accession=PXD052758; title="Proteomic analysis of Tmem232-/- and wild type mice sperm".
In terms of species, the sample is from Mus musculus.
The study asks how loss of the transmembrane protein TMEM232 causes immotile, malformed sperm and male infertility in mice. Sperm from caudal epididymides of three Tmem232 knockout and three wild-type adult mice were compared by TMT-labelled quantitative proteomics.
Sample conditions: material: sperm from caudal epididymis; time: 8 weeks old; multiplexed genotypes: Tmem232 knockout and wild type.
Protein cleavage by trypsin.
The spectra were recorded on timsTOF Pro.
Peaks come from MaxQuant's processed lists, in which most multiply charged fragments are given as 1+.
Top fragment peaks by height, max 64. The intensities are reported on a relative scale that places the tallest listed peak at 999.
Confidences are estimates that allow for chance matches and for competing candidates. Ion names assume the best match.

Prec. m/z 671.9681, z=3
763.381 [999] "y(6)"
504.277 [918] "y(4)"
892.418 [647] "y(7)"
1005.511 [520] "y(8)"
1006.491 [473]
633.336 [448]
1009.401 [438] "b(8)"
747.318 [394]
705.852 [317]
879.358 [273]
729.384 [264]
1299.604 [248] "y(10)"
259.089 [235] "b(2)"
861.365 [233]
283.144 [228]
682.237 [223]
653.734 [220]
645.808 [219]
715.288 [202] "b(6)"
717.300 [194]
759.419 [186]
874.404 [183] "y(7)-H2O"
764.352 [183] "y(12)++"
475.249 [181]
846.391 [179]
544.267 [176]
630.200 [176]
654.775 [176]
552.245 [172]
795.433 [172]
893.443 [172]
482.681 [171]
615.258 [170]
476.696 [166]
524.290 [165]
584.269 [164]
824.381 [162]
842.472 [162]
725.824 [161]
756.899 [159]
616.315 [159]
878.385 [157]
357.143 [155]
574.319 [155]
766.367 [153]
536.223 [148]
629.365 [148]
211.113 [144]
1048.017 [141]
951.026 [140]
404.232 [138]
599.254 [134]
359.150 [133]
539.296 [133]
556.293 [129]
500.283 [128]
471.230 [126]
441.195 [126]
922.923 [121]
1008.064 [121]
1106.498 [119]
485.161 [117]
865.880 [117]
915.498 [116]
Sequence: EEMPVEYMLEMQDITR
P(correct): 0.90
Chemical formula: C85H136N20O30S3
Calculated mass: 2012.8893 Da
Error: -3.4 ppm
Explained intensity: 32%
Backbone bonds with an ion: 7 of 15
Organism: Mus musculus